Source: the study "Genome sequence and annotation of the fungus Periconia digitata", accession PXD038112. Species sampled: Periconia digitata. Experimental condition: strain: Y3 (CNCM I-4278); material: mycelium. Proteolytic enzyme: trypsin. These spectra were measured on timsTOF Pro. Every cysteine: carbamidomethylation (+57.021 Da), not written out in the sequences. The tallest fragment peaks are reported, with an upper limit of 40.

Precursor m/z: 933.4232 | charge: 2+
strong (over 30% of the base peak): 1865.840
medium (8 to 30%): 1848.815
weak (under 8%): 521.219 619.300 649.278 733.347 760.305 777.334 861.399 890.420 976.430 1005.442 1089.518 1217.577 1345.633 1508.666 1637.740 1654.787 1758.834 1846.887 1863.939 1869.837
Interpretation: LDEYQQLDQNDESLR (99%)
Modifications: none | Chemical formula: C77H120N22O32 | Monoisotopic mass: 1864.8439 Da | Error: -6.5 ppm | Matched intensity: 84% | Backbone bonds with an ion: 9 of 14 | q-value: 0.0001 | Observed mass: 1864.832 Da | Cleavage: one end was not made by the enzyme
Annotated peaks: 521.219 (b4), 619.300 (y5), 649.278 (b5), 733.347 (y6), 760.305 (b6-NH3), 777.334 (b6), 861.399 (y7), 890.420 (b7), 976.430 (y8), 1005.442 (b8), 1089.518 (y9), 1217.577 (y10), 1345.633 (y11), 1508.666 (y12), 1637.740 (y13), 1865.840 (prec)